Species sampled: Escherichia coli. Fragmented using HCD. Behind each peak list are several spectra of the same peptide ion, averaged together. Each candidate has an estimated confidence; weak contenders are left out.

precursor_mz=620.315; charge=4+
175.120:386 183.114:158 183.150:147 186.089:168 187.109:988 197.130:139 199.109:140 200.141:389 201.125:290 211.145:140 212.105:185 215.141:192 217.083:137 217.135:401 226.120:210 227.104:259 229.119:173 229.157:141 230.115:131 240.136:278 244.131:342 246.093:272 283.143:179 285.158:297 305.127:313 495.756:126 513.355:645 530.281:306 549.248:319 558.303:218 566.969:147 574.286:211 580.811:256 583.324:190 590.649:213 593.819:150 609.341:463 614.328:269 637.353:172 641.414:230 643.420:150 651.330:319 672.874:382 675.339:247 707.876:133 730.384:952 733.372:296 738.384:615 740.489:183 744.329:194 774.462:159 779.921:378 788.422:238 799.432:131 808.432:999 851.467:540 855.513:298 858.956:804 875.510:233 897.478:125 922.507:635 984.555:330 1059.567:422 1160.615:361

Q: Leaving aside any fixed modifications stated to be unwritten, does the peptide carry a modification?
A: No, nothing to report.

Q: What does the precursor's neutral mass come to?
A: 2477.231 Da, found by subtracting 1.00728 from the m/z and multiplying the difference by 4.

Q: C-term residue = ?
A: Arginine (R).

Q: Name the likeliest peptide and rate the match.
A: MNLDDKSLFLDAMEDVQPLKR
Certainty: 99%

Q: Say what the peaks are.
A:
| m/z | ion |
|---|---|
| 513.355 | y4 |
| 200.141 | y3-NH3(2+) |
| 175.120 | y1 |
| 984.555 | y8 |
| 651.330 | y11(2+) |
| 855.513 | y7 |
| 246.093 | b2 |
| 641.414 | y5 |
| 558.303 | y9(2+) |
| 740.489 | y6 |
| 593.819 | y10(2+) |
| 707.876 | y12(2+) |

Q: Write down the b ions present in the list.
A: b2.

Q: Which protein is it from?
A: Probable DNA endonuclease SmrA (smrA, P76053), residues 1 to 21.

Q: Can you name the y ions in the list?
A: y1, y4, y5, y6, y7, y8, y9, y10, y11 and y12.